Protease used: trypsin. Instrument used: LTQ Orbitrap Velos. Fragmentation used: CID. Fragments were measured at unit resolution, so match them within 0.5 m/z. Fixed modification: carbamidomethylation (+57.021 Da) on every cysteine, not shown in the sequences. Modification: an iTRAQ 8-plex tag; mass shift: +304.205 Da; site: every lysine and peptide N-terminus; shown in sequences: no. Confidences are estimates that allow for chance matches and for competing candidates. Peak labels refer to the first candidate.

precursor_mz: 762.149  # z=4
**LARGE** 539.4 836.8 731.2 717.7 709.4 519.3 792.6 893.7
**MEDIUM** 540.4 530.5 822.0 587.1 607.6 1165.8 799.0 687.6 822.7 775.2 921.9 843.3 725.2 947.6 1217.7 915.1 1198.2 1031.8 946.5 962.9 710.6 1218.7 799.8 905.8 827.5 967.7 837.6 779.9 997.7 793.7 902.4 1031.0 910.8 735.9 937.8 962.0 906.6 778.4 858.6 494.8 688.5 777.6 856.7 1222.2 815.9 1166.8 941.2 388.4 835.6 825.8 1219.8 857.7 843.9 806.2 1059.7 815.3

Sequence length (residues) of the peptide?
24 residues.

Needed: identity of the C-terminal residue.
Arginine, written R.

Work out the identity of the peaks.
539.4 y5, 709.4 y7, 856.7 y8, 937.8 y16²⁺, 519.3 b2, 1059.7 b7, 530.5 b7²⁺, 587.1 b8²⁺, 717.7 b10²⁺, 775.2 b11²⁺, 910.8 b13²⁺, 731.2 b16³⁺, 836.8 b19³⁺, 540.4 y5 iso1, 710.6 y7 iso1

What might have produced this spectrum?
VDREALALCTDRDLQEM[+15.9949]GIPLGPR - 0.99

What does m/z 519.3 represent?
The annotation at m/z 519.3 is b2, which stands for the first 2 residues (VD), charge 1+.

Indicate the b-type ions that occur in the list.
b2, b7, b8, b10, b11, b13, b16 and b19.

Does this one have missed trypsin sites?
2 found, after R3 and R12.

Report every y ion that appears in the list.
y5, y7, y8 and y16.